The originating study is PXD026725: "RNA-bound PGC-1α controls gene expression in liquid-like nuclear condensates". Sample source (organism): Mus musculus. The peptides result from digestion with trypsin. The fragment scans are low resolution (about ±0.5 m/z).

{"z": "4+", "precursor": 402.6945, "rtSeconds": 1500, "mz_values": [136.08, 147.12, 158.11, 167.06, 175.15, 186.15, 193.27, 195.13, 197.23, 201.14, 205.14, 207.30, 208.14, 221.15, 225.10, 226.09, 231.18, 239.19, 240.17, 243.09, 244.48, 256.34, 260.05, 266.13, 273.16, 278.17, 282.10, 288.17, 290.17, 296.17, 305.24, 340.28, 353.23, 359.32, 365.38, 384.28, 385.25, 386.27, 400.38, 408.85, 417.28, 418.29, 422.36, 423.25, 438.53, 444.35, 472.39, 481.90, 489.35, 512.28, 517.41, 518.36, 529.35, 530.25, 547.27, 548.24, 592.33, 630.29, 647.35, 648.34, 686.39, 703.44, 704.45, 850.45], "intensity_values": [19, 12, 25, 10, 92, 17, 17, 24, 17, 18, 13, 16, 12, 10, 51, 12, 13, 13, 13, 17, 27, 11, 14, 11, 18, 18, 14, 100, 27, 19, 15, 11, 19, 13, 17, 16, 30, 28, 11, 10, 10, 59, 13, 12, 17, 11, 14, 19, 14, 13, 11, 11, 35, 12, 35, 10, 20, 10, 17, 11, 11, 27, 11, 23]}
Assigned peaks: immonium Y at 136.08, y1-NH3 at 158.11, y1 at 175.15, y2-NH3 at 273.16, b3-H2O at 278.17, y2 at 290.17, b3 at 296.17, b4 at 353.23, y3 at 418.29, b10++ at 481.90, y9++ at 518.36, y4 at 547.27, y4 isotope at 548.24, b7 at 630.29, y6-NH3 at 686.39, y6 at 703.44, y6 isotope at 704.45, y7 at 850.45
First choice: ASHGYGGKFGVEQDR, confident, 99%
Chemical formula: C69H102N22O23
Calculated monoisotopic mass: 1606.7488 Da
Share of listed intensity explained: 35%
Cleavages seen: 11 of 14
Protein: Src substrate cortactin (Cttn, Q60598)
Organism: Mus musculus
Measured neutral mass: 1606.749 Da
Order not shown by the fragments: A1-H3, Y5-G6